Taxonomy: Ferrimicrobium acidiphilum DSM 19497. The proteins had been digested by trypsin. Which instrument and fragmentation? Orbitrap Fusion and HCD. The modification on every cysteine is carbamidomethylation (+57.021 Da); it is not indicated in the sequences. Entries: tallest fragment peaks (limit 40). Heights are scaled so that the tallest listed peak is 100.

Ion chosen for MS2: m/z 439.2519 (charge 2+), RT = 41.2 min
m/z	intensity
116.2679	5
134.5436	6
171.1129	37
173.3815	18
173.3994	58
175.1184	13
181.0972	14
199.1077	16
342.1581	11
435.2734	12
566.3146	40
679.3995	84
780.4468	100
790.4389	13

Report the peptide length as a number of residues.
Number of residues: 7.

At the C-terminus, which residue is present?
Arginine, R.

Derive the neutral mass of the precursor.
In daltons, 876.489, from (m/z − 1.00728) × 2.

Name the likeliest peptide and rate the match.
  PTLMLFR: 99%

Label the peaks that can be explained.
m/z 780.4468: y(6)
m/z 679.3995: y(5)
m/z 566.3146: y(4)
m/z 171.1129: a(2)
m/z 199.1077: b(2)
m/z 181.0972: b(2)-18
m/z 175.1184: y(1)
m/z 435.2734: y(3)

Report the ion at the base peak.
Peak at m/z 780.4468, assigned y(6): the last 6 residues (TLMLFR), charge 1+.

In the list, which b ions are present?
b2.

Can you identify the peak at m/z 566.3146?
What appears at m/z 566.3146 is y(4), namely the last 4 residues (MLFR), charge 1+.

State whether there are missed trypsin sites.
No, none.